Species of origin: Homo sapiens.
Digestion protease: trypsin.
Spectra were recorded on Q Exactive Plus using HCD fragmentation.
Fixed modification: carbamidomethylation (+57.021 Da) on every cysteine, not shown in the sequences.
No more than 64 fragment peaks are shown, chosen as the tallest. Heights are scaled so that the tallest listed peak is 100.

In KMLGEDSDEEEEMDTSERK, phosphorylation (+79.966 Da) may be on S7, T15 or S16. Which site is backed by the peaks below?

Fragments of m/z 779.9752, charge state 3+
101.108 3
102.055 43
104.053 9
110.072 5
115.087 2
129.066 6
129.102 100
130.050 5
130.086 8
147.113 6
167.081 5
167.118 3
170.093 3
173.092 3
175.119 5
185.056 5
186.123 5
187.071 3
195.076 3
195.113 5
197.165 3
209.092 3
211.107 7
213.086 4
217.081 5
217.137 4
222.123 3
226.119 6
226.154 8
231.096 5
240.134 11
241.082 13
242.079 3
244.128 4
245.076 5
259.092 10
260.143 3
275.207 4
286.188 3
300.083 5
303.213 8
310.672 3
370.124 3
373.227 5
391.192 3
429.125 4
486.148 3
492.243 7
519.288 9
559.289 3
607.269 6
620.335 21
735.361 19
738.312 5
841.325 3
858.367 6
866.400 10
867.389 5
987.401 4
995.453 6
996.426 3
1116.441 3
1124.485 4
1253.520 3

There is a fit between y5 at 620.335, y6 at 735.361 and y7 at 866.400 and S7, and none between y5 at 620.335, y6 at 735.361 and y7 at 866.400 and T15. For y5 at 620.335, y6 at 735.361 and y7 at 866.400, S7 gives a match and placement on S16 gives none. S7 is the site: KMLGEDS[Phospho]DEEEEMDTSERK.

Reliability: confident
Labelled peaks: 101.108 = a1, 102.055 = E immonium, 104.053 = M immonium, 129.102 = y1-H2O, 130.086 = y1-NH3, 147.113 = y1, 260.143 = b2, 286.188 = y2-NH3, 303.213 = y2, 310.672 = y5++, 373.227 = b3, 519.288 = y4, 559.289 = b5, 620.335 = y5, 735.361 = y6, 841.325 = b7, 858.367 = b8-H3PO4, 866.400 = y7, 987.401 = b9-H3PO4, 995.453 = y8, 1116.441 = b10-H3PO4, 1124.485 = y9, 1253.520 = y10